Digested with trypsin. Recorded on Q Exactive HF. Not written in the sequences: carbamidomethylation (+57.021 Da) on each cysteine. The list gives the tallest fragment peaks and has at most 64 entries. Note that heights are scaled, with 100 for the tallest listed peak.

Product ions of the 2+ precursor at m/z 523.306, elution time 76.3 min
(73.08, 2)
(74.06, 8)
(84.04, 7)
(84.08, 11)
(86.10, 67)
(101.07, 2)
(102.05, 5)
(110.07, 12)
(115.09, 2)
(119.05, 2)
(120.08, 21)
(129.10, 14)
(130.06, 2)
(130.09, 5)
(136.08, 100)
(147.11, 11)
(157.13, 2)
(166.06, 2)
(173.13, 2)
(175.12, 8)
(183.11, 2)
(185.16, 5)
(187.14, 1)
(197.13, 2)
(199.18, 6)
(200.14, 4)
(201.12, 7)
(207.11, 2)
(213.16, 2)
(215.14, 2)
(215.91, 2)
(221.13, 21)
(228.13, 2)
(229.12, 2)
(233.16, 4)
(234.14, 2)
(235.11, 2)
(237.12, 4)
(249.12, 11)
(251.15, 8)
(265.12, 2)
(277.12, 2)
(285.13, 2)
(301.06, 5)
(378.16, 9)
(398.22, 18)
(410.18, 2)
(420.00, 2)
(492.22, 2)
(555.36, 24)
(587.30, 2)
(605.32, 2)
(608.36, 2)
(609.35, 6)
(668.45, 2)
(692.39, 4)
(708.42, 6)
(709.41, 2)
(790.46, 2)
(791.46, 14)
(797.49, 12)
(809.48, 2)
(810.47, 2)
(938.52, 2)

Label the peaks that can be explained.
86.10,imm L/I
555.36,y5
221.13,a2
120.08,imm F
797.49,y7
249.12,b2
378.16,b3
74.06,a1
175.12,y1
84.04,imm E-H2O
102.05,imm E
668.45,y6

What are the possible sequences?
- TFEIPGIIR - 0.99

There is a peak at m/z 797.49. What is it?
At m/z 797.49: y7, corresponding to the last 7 residues (EIPGIIR), charge 1+.

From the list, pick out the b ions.
b2 and b3.

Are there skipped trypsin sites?
None present.

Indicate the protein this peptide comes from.
Actin-related protein 10 (A0A7M6W8J3), residues 231 to 239.